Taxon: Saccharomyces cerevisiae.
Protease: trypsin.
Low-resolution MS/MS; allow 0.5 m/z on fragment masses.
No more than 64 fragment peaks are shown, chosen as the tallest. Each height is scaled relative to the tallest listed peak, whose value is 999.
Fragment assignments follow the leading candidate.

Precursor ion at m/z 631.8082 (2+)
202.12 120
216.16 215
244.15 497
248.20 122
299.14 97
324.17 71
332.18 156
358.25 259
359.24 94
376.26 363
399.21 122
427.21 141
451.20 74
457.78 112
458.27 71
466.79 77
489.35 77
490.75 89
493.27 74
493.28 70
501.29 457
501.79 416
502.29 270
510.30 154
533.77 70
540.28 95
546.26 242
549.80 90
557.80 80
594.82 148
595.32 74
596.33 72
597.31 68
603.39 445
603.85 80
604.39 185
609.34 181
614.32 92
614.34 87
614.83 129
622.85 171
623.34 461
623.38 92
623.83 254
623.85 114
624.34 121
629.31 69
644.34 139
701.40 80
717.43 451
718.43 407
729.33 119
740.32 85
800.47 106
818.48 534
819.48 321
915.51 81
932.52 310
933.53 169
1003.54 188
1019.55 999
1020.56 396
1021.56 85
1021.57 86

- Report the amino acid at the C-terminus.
  K, lysine.

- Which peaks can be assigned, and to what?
  248.20 y2; 376.26 y3; 489.35 y4; 603.39 y5; 717.43 y6; 818.48 y7; 932.52 y8; 466.79 y8^2; 1019.55 y9; 510.30 y9^2; 244.15 b2; 546.26 b5; 358.25 y3-18; 800.47 y7-18; 915.51 y8-17; 427.21 b4-18; 216.16 a2; 622.85 prec-18^2; 819.48 y7 isotope; 933.53 y8 isotope; 1020.56 y9 isotope

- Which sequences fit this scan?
    GWSNTNNLQTK: firm

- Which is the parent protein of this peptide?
  Non-selective voltage-gated ion channel 1 (POR1, P04840), residues 74 to 84.

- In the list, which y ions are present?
  y2, y3, y4, y5, y6, y7, y8 and y9.

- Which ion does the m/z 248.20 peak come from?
  m/z: 248.20 | Ion: y2 | Description: the last 2 residues (TK), charge 1+

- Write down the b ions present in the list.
  b2 and b5.